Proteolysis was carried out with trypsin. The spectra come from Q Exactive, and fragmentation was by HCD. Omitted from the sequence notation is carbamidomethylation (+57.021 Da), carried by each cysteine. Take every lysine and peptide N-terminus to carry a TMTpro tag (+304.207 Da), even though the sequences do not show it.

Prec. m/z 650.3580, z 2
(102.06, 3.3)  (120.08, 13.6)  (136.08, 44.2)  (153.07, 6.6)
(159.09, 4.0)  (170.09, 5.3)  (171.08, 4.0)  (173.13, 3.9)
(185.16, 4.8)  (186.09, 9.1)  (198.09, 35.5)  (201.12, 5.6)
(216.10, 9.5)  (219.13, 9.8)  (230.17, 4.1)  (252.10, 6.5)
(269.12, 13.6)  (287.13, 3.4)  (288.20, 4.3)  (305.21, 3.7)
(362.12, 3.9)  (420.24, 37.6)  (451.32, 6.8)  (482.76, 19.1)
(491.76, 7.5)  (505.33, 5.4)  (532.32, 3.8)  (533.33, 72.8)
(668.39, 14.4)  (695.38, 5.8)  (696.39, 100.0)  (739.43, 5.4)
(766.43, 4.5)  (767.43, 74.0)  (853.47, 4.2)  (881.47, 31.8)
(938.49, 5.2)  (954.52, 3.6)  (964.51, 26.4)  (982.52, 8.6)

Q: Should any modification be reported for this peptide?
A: The answer is no.

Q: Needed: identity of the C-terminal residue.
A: That is serine (S).

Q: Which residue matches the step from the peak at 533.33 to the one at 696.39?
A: The spacing of 163.06 matches tyrosine (Y), whose residue mass is 163.06.

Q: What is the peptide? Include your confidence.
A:
1. DLYANTVLS | 0.99

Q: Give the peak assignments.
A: 219.13 = y2 | 420.24 = b1 | 533.33 = b2 | 696.39 = b3 | 767.43 = b4 | 881.47 = b5 | 982.52 = b6 | 201.12 = y2-H2O | 964.51 = b6-H2O | 505.33 = a2 | 668.39 = a3 | 739.43 = a4 | 853.47 = a5 | 954.52 = a6 | 186.09 = internal AN | 198.09 = internal NT-H2O | 216.10 = internal NT | 269.12 = internal ANT-H2O | 287.13 = internal ANT | 136.08 = imm. Y | 305.21 = tag ion